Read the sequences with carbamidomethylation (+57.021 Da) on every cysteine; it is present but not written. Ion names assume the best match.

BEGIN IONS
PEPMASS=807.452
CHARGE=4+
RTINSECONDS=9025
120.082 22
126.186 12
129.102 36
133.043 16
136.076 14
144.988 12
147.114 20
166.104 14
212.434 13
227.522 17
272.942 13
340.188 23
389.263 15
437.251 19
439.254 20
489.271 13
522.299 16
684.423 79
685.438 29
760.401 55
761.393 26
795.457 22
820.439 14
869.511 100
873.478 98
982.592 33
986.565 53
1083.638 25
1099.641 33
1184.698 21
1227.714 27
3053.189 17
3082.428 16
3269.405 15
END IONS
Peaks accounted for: 147.114: y1 | 684.423: y6 | 869.511: y8 | 982.592: y9 | 1083.638: y10 | 1184.698: y11 | 760.401: b7 | 873.478: b8 | 437.251: b8^2+ | 986.565: b9 | 1099.641: b10 | 1227.714: b12 | 129.102: y1-H2O | 795.457: y7-NH3 | 340.188: int PLE | 439.254: int PLEV | 120.082: imm(F) | 133.043: imm(C(cam))
Hits:
#1 KPVSFSNILLGACLNLSEVTTLGQPLEVVK [good]
Modifications: only the fixed ones | Theoretical neutral mass: 3225.7683 Da | Explained intensity: 73% | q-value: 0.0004 | Species: Saccharomyces cerevisiae | Neutral mass: 3225.779 Da | Order not fixed by the main ion series: K1-N7, G11-A12, C13-V19, G23-Q24, P25-V29

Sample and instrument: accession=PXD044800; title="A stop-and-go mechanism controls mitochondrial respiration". The sample derives from Saccharomyces cerevisiae. Recorded for this sample: material: mitochondria. Digestion enzyme: trypsin. Instrument = Orbitrap Exploris 480.